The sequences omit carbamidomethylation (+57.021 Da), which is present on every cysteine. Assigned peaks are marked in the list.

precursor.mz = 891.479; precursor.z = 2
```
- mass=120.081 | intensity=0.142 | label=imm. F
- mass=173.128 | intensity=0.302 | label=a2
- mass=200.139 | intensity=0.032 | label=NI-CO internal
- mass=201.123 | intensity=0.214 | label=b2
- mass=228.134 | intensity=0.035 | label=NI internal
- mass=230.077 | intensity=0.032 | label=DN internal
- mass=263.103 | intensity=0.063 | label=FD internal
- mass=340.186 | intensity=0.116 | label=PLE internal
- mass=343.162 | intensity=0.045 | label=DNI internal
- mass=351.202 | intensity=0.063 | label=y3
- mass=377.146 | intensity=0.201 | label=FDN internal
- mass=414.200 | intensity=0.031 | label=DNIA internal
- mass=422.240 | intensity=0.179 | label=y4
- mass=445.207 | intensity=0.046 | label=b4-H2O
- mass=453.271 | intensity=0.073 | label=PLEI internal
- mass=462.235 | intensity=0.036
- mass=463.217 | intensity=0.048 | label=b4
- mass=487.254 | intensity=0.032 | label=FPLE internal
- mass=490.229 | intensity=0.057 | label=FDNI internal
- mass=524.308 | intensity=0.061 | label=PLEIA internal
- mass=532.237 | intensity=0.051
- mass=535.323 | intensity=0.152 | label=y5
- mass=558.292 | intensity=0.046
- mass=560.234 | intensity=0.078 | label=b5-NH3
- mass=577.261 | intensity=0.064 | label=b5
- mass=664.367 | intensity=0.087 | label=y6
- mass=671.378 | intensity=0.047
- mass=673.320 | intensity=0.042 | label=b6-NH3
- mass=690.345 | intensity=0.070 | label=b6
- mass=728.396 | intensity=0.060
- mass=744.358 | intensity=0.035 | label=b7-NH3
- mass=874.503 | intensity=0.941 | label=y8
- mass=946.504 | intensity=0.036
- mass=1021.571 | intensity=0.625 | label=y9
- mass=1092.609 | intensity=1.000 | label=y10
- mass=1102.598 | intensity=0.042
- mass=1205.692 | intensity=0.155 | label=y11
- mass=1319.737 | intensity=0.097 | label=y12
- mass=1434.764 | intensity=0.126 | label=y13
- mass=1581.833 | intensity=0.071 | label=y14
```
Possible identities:
- TVFDNIAFPLEIAGFK, probability 99%
Molecular formula: C86H128N18O23 | Explained intensity: 94% | Bonds covered: 11 of 15 | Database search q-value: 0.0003 | Measured neutral mass: 1780.943 Da

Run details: The protease used was trypsin. Instrument of acquisition: Orbitrap Exploris 480.